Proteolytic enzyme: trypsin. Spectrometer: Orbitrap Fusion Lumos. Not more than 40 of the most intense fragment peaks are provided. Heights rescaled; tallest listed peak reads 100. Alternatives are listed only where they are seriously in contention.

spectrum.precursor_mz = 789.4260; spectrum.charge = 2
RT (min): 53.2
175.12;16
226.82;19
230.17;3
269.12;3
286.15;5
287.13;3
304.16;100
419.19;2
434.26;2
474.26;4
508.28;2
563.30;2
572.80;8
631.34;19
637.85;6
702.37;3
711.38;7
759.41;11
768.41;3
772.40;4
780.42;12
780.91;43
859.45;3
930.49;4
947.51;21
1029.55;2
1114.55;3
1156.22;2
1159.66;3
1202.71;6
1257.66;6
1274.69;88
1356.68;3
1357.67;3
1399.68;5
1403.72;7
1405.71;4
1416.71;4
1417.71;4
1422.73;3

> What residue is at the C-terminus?
R, that is, arginine.

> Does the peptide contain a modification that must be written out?
Yes. To be listed: a TMTpro tag on the N-terminus.

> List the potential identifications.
{"(tmtpro)-EERLDVLDER": "99%"}

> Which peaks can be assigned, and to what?
y1 (175.12), y2-H2O (286.15), y2-NH3 (287.13), y2 (304.16), y3 (419.19), b1 (434.26), b5²⁺ (474.26), y8²⁺ (508.28), b2 (563.30), y9²⁺ (572.80), y5 (631.34), b8²⁺ (637.85), b9²⁺ (702.37), precursor-H2O²⁺ (780.42), precursor-NH3²⁺ (780.91), y7 (859.45), b5-NH3 (930.49), b5 (947.51), b6-NH3 (1029.55), b7 (1159.66), b8-NH3 (1257.66), b8 (1274.69), b9 (1403.72)

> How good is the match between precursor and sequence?
theoretical_mz=789.4263; error=-0.4 ppm.